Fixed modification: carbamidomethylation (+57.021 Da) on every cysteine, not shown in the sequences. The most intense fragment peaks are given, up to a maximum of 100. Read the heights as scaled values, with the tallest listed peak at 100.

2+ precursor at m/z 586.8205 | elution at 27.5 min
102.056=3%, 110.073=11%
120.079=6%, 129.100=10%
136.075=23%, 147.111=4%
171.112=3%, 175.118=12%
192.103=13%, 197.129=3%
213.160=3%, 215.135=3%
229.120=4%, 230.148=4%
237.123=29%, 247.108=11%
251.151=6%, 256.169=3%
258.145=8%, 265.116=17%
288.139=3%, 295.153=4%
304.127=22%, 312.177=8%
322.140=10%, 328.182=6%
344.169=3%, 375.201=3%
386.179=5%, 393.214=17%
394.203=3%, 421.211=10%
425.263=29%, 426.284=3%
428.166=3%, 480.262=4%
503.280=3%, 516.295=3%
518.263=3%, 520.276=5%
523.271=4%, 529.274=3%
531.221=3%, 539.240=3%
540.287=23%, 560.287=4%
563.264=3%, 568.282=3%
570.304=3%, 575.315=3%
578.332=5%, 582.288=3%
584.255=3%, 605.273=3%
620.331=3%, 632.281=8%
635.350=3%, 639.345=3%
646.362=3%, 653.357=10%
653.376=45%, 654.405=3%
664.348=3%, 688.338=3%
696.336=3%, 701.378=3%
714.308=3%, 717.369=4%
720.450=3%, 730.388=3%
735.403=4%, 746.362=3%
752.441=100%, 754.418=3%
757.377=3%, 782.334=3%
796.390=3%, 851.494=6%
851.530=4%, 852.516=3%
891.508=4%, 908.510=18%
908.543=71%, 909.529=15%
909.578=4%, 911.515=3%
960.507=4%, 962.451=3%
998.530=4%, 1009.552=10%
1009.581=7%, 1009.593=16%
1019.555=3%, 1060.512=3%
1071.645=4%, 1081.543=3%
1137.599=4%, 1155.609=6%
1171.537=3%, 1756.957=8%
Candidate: YTGVVIDLHR
Conf.: 90%
Modifications: none | Molecular formula: C53H85N15O15 | Calculated mass: 1171.6350 Da | Precursor mass error: -7.3 ppm | Matched intensity: 62% | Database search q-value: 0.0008
What each peak is: {"immonium H": 110.073, "immonium Y": 136.075, "y_1": 175.118, "int. VI": 213.160, "int. ID": 229.120, "a_2": 237.123, "b_2-H2O": 247.108, "int. LH": 251.151, "int. TGV": 258.145, "b_2": 265.116, "y_2-NH3": 295.153, "b_3-H2O": 304.127, "y_2": 312.177, "b_3": 322.140, "a_4": 393.214, "b_4": 421.211, "y_3": 425.263, "b_5": 520.276, "y_4-NH3": 523.271, "y_4": 540.287, "y_5-H2O": 635.350, "y_5": 653.376, "b_7-H2O": 730.388, "y_6-NH3": 735.403, "y_6": 752.441, "y_7": 851.494, "y_8-NH3": 891.508, "y_8": 908.543, "b_9": 998.530, "y_9": 1009.581}

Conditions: The biological material was derived from Schistosoma haematobium. Conditions of this sample: strain: Egyptian strain. Proteins were cut into peptides with trypsin. Spectra from TripleTOF 5600.